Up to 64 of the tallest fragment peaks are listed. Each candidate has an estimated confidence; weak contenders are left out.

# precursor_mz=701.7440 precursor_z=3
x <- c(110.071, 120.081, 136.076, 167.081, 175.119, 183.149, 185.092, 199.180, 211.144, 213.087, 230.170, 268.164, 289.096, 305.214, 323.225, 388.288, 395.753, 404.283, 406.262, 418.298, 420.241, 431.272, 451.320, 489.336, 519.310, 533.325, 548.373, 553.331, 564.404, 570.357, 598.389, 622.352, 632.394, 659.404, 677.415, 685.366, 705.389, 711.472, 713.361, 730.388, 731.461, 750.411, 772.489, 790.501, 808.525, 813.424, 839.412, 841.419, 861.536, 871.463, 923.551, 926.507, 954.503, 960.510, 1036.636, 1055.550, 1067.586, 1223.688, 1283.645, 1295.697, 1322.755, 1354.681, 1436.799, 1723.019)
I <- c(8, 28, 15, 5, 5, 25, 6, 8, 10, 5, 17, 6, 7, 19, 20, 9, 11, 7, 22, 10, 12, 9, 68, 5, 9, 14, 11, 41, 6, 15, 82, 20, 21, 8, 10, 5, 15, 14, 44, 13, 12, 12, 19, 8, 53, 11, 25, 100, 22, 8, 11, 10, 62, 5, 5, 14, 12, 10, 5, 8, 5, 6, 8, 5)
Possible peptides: {"[TMTpro]-TFC[Carbamidomethyl]QLILDPIFK[TMTpro]": "99%"}
PTMs: a TMTpro tag on the N-terminus, carbamidomethylation on C3 and a TMTpro tag on K12
From protein: Elongation factor 2 (Eef2, P58252)
Species: Mus musculus
Observed mass: 2102.210 Da
Order not shown by the fragments: none
Peaks accounted for: 451.32 y1 | 598.39 y2 | 711.47 y3 | 808.53 y4 | 923.55 y5 | 1036.64 y6 | 406.26 b1 | 553.33 b2 | 713.36 b3 | 841.42 b4 | 954.50 b5 | 1067.59 b6 | 1295.70 b8 | 685.37 a3 | 813.42 a4 | 926.51 a5 | 183.15 int PI-CO | 185.09 int DP-CO | 211.14 int PI | 213.09 int DP | 289.10 int C[Carbamidomethyl]Q | 120.08 immonium F | 305.21 cleaved tag

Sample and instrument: The sample under study is from Mus musculus. Experimental condition: material: chondrocytes; extract: total protein (unenriched); fraction: 08. Cleavage enzyme: trypsin. Source instrument: Orbitrap Fusion Lumos.